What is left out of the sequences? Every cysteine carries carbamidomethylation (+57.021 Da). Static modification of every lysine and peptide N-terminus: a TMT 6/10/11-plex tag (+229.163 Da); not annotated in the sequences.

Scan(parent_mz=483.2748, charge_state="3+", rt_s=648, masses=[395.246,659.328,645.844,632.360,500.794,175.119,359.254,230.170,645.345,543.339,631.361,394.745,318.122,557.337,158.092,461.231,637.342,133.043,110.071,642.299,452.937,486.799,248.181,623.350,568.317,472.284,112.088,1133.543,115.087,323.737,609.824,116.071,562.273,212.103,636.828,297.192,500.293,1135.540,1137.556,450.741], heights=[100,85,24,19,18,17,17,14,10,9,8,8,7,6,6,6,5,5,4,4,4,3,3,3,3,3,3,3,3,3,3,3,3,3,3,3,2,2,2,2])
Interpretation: SKDPGGLCR, 0.99
Modifications: only the fixed ones; Chemical formula: C55[13C]8H108N16[15N]2O18S; Monoisotopic mass: 1446.8019 Da; Intensity explained: 64%; Backbone bonds with an ion: 6 of 8; From protein: G-patch domain containing 8 (GPATCH8, A0A8V0ZAW2); Neutral mass: 1446.803 Da; Residues the ladder does not order: S1-D3
Assigned peaks:
175.119: y1+
562.273: y5+
659.328: y6+
395.246: b3++
472.284: b5++
500.794: b6++
557.337: b7++
158.092: y1-NH3+
318.122: y2-NH3+
642.299: y6-NH3+
212.103: int(PGG)
112.088: immonium R-NH3
133.043: immonium C(cam)
230.170: whole tag

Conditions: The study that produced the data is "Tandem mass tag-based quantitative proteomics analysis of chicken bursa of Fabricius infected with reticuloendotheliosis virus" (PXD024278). The material is from Gallus gallus. Sample conditions: strain: specific-pathogen-free chicken; material: bursa of Fabricius; fraction: 8. Peptides were produced with trypsin as the protease. The instrument in this experiment was Q Exactive Plus; ions were fragmented by HCD.